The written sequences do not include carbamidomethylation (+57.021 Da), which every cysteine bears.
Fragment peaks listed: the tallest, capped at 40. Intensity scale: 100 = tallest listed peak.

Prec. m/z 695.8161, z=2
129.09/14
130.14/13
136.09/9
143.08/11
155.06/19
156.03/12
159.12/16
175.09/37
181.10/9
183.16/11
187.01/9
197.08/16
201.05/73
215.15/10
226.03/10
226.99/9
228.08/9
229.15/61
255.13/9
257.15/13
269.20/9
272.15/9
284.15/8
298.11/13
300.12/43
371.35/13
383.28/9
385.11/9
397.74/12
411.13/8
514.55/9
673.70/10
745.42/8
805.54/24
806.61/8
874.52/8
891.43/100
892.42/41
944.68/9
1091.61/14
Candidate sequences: {"DLAAEPGNMWMR": "very strong, 99%"}
Modified residues: none | Share of listed intensity explained: 57% | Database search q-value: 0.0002
Identified fragments: 159.12 (imm(W)), 175.09 (y1+), 201.05 (a2+), 229.15 (b2+), 272.15 (a3+), 300.12 (b3+), 371.35 (b4+), 397.74 (y6++), 891.43 (y7+), 892.42 (y7+ 13C), 1091.61 (y9+)

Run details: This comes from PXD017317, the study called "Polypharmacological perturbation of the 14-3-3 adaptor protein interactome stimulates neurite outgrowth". This sample is of Rattus norvegicus origin. Experimental condition: material: cortical neuron lysate; time: 7 days in vitro; extract: GST-14-3-3 epsilon pull-down. The enzyme used for digestion was trypsin. Measurements were performed with Orbitrap Fusion as the instrument. Fragment masses are of low resolution, good to about 0.5 m/z.